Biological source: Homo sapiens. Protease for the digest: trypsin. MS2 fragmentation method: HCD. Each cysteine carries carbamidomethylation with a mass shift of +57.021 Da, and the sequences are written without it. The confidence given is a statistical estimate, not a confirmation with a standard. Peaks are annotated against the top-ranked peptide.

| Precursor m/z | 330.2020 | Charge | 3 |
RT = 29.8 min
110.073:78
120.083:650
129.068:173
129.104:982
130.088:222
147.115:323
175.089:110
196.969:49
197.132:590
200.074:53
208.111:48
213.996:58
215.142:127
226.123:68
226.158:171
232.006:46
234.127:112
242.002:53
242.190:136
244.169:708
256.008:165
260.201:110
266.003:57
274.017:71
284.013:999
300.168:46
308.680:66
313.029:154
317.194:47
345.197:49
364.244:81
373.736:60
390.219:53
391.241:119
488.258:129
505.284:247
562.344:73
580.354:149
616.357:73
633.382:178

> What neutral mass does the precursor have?
It is 987.584 Da, since (m/z − 1.00728) × 3 gives that value.

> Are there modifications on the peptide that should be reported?
No, none.

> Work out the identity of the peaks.
y1 +K at 147.115; y2 +P at 244.169; y3 +F at 391.241; y4 +N at 505.284; y5 +K at 633.382; y5^2 at 317.194; y6^2 +L at 373.736; y1-H2O at 129.104; y1-NH3 at 130.088; y2-H2O at 226.158; y4-NH3 at 488.258; y5-NH3 at 616.357; y5-NH3^2 at 308.680; b5-H2O at 580.354; a2 at 215.142; internal LK at 242.190; internal KNF at 390.219; imm F at 120.083

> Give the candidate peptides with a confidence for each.
EILKNFPK (prob. 0.99)

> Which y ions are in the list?
y1, y2, y3, y4, y5 and y6.

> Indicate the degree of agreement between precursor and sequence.
Against the calculated m/z of 330.1990, the error is +8.9 ppm.

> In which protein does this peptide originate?
Carnosine N-methyltransferase (CARNMT1, Q8N4J0), residues 187 to 194.

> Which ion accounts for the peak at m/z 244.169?
The identity of the m/z 244.169 peak is y2: the last 2 residues (PK), charge 1+.